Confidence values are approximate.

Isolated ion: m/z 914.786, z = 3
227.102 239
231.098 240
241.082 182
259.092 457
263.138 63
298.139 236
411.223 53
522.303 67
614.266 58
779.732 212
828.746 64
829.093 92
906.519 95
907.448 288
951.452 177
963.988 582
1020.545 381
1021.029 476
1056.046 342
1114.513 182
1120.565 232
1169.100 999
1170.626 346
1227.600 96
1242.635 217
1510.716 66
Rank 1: EEFPEAIIFRPADIYGQEDSFLR
Confidence: high, 99%
Calculated mass: 2741.3337 Da; Matched intensity: 76%; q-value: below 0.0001; Taxon: Nezara viridula; Precursor neutral mass: 2741.336 Da
Peak annotations: int PE = 227.102, a2 = 231.098, b2-H2O = 241.082, b2 = 259.092, int PEA = 298.139, int PEAI = 411.223, y4 = 522.303, y20+++ = 779.732, y15++ = 907.448, y8 = 951.452, y16++ = 963.988, y18++ = 1056.046, y9 = 1114.513, y19++ = 1120.565, y20++ = 1169.100, y10 = 1227.600, y21++ = 1242.635, y13 = 1510.716

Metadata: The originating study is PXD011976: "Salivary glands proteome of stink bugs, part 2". The biological material was derived from Nezara viridula. Salivary gland proteomes of two phytophagous stink bugs, the invasive brown marmorated stink bug and the native southern green stink bug, were characterised by LC-MS/MS to compare salivary protein functions relevant to plant-insect interactions. This part of the dataset holds the southern green stink bug sample. Sample conditions: material: salivary glands; sex and stage: mature female; extract: soluble protein extract, trypsin digest. Protein cleavage by trypsin. The instrument was Q Exactive Plus.